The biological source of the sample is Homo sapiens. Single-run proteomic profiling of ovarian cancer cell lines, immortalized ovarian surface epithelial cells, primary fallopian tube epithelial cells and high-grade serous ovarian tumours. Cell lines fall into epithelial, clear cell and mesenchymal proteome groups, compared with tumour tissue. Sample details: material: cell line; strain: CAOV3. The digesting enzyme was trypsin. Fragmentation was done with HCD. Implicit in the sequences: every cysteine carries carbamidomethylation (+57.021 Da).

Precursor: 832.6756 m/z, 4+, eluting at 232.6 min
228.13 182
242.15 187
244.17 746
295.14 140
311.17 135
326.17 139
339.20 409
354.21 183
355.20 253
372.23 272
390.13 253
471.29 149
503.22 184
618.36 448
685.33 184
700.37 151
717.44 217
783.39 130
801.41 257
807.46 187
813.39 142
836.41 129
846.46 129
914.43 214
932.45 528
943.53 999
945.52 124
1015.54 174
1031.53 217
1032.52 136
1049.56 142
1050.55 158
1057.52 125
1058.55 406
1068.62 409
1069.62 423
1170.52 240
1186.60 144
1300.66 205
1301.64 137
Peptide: VAASASLSNMVLAPLQSMQQNQDPEVFVQPK
Est. probability: 90%
Other contenders: nothing close
Molecular formula: C144H235N39O47S2 | Source protein: mRNA-decapping enzyme 1A (DCP1A, Q9NPI6) | Measured neutral mass: 3326.673 Da | Residues the ladder does not order: V1-A3, S4-N9, L12-Q20, P30-K31
Matched peaks:
internal VQ	228.13
b3	242.15
y2	244.17
b4-H2O	311.17
internal PEV	326.17
internal PLQ	339.20
y3-H2O	354.21
y3-NH3	355.20
y3	372.23
y4	471.29
y5	618.36
internal PLQSMQ	685.33
internal PEVFVQ	700.37
y6	717.44
b9-H2O	783.39
b9	801.41
y7	846.46
b10-H2O	914.43
b10	932.45
y8	943.53
b11	1031.53
y9	1058.55
y10	1186.60
y11	1300.66